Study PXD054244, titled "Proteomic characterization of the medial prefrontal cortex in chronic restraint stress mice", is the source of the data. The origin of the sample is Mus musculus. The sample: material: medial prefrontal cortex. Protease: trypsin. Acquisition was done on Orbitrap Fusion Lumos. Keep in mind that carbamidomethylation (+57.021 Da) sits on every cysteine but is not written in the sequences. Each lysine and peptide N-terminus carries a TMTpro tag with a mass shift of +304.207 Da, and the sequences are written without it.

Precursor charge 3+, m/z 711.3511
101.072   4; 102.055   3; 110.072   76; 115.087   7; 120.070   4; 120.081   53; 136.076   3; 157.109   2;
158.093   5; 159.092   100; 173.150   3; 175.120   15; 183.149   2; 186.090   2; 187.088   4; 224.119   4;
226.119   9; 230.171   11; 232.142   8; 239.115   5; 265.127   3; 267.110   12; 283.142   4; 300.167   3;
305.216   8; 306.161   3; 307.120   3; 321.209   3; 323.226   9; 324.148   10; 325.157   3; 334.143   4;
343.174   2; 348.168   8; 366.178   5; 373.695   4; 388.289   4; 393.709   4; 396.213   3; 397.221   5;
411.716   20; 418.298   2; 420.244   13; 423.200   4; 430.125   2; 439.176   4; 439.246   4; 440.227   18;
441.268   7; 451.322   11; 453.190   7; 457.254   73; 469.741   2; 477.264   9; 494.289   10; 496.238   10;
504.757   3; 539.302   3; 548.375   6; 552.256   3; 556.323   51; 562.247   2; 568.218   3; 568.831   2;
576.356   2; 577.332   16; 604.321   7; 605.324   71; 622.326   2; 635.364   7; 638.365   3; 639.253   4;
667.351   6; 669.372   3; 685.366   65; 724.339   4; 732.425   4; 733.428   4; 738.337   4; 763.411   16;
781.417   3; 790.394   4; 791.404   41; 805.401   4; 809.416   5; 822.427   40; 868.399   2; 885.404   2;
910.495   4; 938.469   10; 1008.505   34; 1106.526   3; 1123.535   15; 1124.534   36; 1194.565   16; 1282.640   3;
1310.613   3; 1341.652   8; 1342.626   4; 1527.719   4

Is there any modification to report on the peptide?
None.

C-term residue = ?
Arginine, symbol R.

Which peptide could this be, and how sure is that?
DGQWFADWHEVPQGR 99%

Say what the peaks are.
imm W 159.092
imm H 110.072
y4+ 457.254
b3+ 605.324
y6+ 685.366
imm F 120.081
y5+ 556.323
b4+ 791.404
y7+ 822.427
b7+ 1124.534
y8+ 1008.505
y7++ 411.716
y4-NH3+ 440.227
a4+ 763.411
y10+ 1194.565
a3+ 577.332
y9+ 1123.535
y1+ 175.120
b1+ 420.244
internal HE 267.110
b5+ 938.469
internal WH 324.148
y8-NH3++ 496.238
internal PQ 226.119
b2+ 477.264
y11+ 1341.652
whole tag 305.216
internal HEV-H2O 348.168
y2+ 232.142
internal WHE 453.190
y6-H2O+ 667.351
internal HEV 366.178
y1-NH3+ 158.093
internal HE-CO 239.115
internal FAD 334.143
internal PQG 283.142
y4-H2O+ 439.246
y7-NH3+ 805.401
y12+ 1527.719
imm Q 101.072
b9++ 724.339
internal DWH 439.176
b8+ 1310.613
internal DWHE 568.218
y5-NH3+ 539.302
y8++ 504.757
b7-H2O+ 1106.526
imm E 102.055
internal WHEV 552.256
y3-NH3+ 343.174
internal GQ 186.090
y1-H2O+ 157.109

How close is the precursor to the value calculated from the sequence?
m/z calculated: 711.3472. Resulting error: +5.6 ppm.

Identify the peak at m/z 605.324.
For m/z 605.324, the assignment is b3+: the first 3 residues (DGQ), charge 1+.